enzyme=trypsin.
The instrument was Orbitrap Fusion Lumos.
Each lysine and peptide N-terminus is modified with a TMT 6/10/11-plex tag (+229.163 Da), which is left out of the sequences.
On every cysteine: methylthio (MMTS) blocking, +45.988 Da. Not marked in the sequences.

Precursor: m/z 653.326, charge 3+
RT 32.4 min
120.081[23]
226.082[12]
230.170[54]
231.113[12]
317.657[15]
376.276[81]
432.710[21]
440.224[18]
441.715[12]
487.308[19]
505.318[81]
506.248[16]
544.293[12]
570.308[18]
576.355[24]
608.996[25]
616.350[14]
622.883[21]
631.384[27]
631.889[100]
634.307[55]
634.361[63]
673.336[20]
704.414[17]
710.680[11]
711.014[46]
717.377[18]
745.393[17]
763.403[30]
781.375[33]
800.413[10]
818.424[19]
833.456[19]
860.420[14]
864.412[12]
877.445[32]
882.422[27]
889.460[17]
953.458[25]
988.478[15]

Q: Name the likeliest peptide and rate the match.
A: M[Oxidation]EQFTAQNEEEK, probability 99%

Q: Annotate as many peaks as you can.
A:
376.276,y1
505.318,y2
634.361,y3
634.307,b3
230.170,intact tag
781.375,b4
877.445,y5
763.403,y4
882.422,b5
953.458,b6
120.081,imm(F)
818.424,b5-CH4SO
487.308,y2-H2O
717.377,b4-CH4SO
570.308,b3-CH4SO
745.393,y4-H2O
889.460,b6-CH4SO
506.248,b2
988.478,y6-NH3
616.350,y3-H2O
860.420,y5-NH3
864.412,b5-H2O

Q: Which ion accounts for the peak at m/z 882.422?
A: m/z 882.422, ion b5, the first 5 residues (MEQFT), charge 1+.

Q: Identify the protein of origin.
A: Synaptopodin-2 (Synpo2, Q91YE8), residues 495 to 506.

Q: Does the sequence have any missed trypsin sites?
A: Zero.

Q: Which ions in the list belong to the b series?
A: b2, b3, b4, b5 and b6.